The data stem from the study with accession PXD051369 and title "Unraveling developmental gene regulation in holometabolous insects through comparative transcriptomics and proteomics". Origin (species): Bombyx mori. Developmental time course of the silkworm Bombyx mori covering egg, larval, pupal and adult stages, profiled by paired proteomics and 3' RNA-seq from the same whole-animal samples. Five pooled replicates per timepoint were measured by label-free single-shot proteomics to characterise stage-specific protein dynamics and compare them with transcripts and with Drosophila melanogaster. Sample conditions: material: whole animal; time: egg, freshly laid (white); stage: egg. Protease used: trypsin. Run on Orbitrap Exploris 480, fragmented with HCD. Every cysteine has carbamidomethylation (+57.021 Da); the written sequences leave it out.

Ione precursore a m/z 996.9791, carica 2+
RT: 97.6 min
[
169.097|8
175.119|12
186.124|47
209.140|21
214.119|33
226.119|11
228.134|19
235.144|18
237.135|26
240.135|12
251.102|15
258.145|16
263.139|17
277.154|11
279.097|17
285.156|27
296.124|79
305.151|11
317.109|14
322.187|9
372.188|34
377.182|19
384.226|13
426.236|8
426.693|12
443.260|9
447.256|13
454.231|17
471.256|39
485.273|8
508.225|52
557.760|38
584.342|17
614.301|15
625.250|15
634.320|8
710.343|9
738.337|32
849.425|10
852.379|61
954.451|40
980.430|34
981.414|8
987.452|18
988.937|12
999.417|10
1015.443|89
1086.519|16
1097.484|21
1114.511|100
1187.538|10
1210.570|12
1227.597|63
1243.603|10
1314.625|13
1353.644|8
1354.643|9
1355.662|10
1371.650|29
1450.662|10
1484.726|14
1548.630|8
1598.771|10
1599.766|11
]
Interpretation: HVCNNLNYVISGINVYN, probability 0.99
Molecular formula: C87H133N25O27S
Monoisotopic mass: 1991.9523 Da
Mass error: -4.4 ppm
Intensity explained: 73%
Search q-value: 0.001
Protein match: Egg-specific protein (693022, Q17219)
Order not shown by the fragments: H1-V2, C3-N5, Y16-N17
Peak identities:
ion	m/z
b9	1114.511
b8	1015.443
y2	296.124
b10	1227.597
b7	852.379
b8 2+	508.225
int NV-CO	186.124
b9 2+	557.760
int SGIN	372.188
int NV	214.119
b6	738.337
b12	1371.650
int GIN	285.156
b2	237.135
a2	209.140
b9-NH3	1097.484
y3-H2O	377.182
int NL	228.134
int YV-CO	235.144
a8	987.452
y2-NH3	279.097
int YV	263.139
int ISG	258.145
a9	1086.519
b5	625.250
b10 2+	614.301
b13	1484.726
int GINV	384.226
b11	1314.625
b10-NH3	1210.570
int ISG-H2O	240.135
b14 iso1	1599.766
b15 2+	849.425
b14	1598.771
a6	710.343
b12-H2O iso1	1354.643
b12-H2O	1353.644